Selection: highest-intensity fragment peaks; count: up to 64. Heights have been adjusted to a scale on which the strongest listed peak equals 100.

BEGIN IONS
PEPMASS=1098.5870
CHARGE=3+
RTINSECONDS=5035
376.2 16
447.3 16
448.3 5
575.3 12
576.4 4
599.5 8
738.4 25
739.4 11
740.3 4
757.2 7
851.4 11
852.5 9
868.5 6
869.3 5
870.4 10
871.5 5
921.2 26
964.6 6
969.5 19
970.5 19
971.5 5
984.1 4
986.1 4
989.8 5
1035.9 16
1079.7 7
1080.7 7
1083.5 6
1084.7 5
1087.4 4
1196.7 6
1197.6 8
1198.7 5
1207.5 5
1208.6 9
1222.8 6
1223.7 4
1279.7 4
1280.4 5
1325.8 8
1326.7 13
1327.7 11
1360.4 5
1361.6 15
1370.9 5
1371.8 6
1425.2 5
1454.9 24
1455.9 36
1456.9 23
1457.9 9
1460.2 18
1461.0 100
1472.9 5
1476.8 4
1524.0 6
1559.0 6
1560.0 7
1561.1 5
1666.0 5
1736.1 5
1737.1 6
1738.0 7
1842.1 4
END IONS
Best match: [+229.1629]-NPNAMLVNLEEPLASTYQDILYQAK[+229.1629] (prob. 99%)
Molecular formula: C142[13C]8H239N33[15N]2O45S
Error: -0.8 ppm
Matched intensity: 35%
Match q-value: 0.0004
From protein: Ras GTPase-activating-like protein IQGAP1 (IQGAP1, P46940)
Precursor neutral mass: 3292.739 Da
Stretches of unproven order: N1-M5, E10-A14, S15-T16
Peak labels: 376.2: y1, 447.3: y2, 448.3: y2 13C, 575.3: y3, 576.4: y3 13C, 738.4: y4, 739.4: y4 13C, 757.2: b5, 851.4: y5, 868.5: b14^2, 870.4: b6, 871.5: b6 13C, 964.6: y6, 969.5: b7, 1079.7: y7, 1083.5: b8, 1196.7: b9, 1207.5: y8, 1325.8: b10 or y21-H2O^2, 1360.4: b22^2, 1370.9: y9, 1454.9: b11 or y10-NH3, 1460.2: b24^2

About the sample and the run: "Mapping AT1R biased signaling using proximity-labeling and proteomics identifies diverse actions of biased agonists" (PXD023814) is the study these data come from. Source species: Homo sapiens. Conditions of this sample: material: cells (streptavidin-enriched proximity-labeled proteins); genotype: doxycycline-inducible AT1R-APEX overexpression; extract: biotin-streptavidin enrichment; method: TMT multiplexed labeling, Orbitrap. Proteins were subjected to digestion with trypsin. MS2 fragmentation method: CID. MS2 resolution: low (0.5 m/z tolerance).